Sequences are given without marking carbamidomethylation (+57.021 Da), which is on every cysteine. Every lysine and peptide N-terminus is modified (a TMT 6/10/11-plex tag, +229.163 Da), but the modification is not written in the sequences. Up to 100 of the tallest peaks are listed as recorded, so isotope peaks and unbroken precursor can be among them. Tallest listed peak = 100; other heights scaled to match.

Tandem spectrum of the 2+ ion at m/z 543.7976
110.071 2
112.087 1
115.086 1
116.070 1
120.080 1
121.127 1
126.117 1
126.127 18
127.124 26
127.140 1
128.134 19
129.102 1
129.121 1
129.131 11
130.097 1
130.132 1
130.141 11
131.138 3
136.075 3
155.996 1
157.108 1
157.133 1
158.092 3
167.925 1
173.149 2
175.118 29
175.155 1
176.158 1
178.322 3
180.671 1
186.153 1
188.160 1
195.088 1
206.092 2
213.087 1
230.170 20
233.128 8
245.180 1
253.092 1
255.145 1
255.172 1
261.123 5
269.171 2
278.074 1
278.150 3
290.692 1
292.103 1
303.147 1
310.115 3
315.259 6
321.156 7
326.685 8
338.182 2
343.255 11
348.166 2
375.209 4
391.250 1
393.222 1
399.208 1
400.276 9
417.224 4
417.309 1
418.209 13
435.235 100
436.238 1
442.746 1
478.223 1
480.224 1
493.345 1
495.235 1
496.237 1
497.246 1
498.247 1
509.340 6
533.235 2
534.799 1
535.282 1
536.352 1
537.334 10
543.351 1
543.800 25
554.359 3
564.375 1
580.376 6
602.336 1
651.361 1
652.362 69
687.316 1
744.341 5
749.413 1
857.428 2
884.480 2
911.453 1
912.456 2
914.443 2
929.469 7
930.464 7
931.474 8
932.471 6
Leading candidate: LGHDPYR (confidence 99%)
Modified residues: only the fixed ones | Elemental formula: C46[13C]4H76N13[15N]O13 | Calculated mass: 1085.5821 Da | Mass error: -1.3 ppm | Explained intensity: 83% | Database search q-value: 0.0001 | Source protein: Protein SON (SON, P18583) | Order not fixed by the main ion series: none
Ions assigned: y1 at 175.118, y2 at 338.182, y3 at 435.235, y5 at 687.316, y6 at 744.341, b1 at 343.255, b2 at 400.276, b3 at 537.334, b4 at 652.362, b4(2+) at 326.685, b5 at 749.413, b5(2+) at 375.209, y1-H2O at 157.108, y1-NH3 at 158.092, y2-NH3 at 321.156, y3-H2O at 417.224, y3-NH3 at 418.209, y4-NH3 at 533.235, a1 at 315.259, a3 at 509.340, prec-NH3(2+) at 535.282, prec(2+) at 543.800, GH internal at 195.088, DP internal at 213.087, PY-CO internal at 233.128, HD internal at 253.092, PY internal at 261.123, GHD internal at 310.115, Imm-H at 110.071, Imm-R-NH3 at 112.087, Imm-Y at 136.075, cleaved tag at 230.170, reporter ion at 126.117, reporter ion at 126.127, reporter ion at 127.124, reporter ion at 128.134, reporter ion at 129.131, reporter ion at 130.132, reporter ion at 130.141, reporter ion at 131.138, y3 isotope at 436.238

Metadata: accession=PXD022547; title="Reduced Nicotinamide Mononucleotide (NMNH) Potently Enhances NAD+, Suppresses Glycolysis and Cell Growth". The sample was obtained from Homo sapiens. The study tests whether reduced nicotinamide mononucleotide (NMNH) raises NAD+ and NADH more strongly than NMN and how it affects glycolysis, the TCA cycle and cell growth. Proteomics of human cultured cells treated with NMNH or control used TMT sixplex labelling, so each run holds a mix of conditions, apparently split into HPLC fractions. Recorded for this sample: material: cultured cells. Proteolytic enzyme: trypsin. Instrument = Orbitrap Fusion Lumos; fragmentation = HCD.